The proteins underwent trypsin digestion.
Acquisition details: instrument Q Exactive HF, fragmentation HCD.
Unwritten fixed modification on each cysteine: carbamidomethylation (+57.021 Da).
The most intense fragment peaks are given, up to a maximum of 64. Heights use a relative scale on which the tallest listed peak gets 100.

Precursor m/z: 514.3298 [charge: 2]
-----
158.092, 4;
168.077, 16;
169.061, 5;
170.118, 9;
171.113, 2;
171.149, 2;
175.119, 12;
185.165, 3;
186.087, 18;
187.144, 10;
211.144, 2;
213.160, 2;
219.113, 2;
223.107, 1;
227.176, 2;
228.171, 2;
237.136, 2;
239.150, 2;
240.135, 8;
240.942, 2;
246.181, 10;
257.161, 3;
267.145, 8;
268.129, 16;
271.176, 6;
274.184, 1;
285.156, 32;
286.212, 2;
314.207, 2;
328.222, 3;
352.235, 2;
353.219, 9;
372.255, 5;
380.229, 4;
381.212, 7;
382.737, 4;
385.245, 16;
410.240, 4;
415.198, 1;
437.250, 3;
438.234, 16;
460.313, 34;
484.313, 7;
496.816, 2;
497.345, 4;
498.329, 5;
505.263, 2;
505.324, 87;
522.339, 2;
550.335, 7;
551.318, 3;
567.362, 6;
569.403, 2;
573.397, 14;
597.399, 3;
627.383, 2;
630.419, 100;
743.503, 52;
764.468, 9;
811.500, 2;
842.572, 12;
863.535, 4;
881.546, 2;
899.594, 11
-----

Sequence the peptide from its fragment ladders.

Precursor m/z = 514.3298, charge = 2+, neutral mass = 1026.645 Da.

y ladder, starting at 19.018 for water plus a proton, read from the C-terminus:
y2 246.181: +227.163 = a gap, perhaps K + V
y? 460.313: +214.132 = a gap, perhaps L/I + T
y? 573.397: +113.084 = L/I
y? 630.419: +57.022 = G
y? 743.503: +113.084 = L/I
y? 842.572: +99.069 = V
y? 899.594: +57.022 = G
Remainder from the last y ion to MH+: 128.06 = Q

b series, N-terminal residue first, counted from a proton (1.007):
b2 186.087: +185.080 = a gap, perhaps A + N, or G + Q
b3 285.156: +99.069 = V
b? 881.546: +596.390 = a gap of unknown composition
Delta (MH+ - H2O - last b): 128.10 = K

The complement of y 246.181 lies 99.07 from b 881.546: V

Result: QGVLGL<gap 214.132>VK, incomplete where a mass is shown. Each L may be isoleucine.

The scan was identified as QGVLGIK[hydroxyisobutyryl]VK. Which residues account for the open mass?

214.132 Da is K[hydroxyisobutyryl], whose residues add up to 214.132.
Peptide mass: 1026.644 Da (calculated).

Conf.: 0.90
Fragment assignments:
158.092 a2
168.077 b2-18
169.061 b2-17
171.113 int(LG)
185.165 int(VL-28)
186.087 b2
213.160 int(VL)
228.171 y2-18
246.181 y2
257.161 a3
267.145 b3-18
268.129 b3-17
285.156 b3
286.212 int(K[hydroxyisobutyryl]V-28)
314.207 int(K[hydroxyisobutyryl]V)
328.222 int(IK[hydroxyisobutyryl])
372.255 y6^2
380.229 b4-18
381.212 b4-17
382.737 b7-18^2
385.245 int(GIK[hydroxyisobutyryl])
437.250 b5-18
438.234 b5-17
460.313 y3
484.313 int(GIK[hydroxyisobutyryl]V)
498.329 int(LGIK[hydroxyisobutyryl])
505.324 p-18^2
550.335 b6-18
551.318 b6-17
573.397 y4
630.419 y5
743.503 y6
764.468 b7-18
842.572 y7
863.535 b8-18
881.546 b8
899.594 y8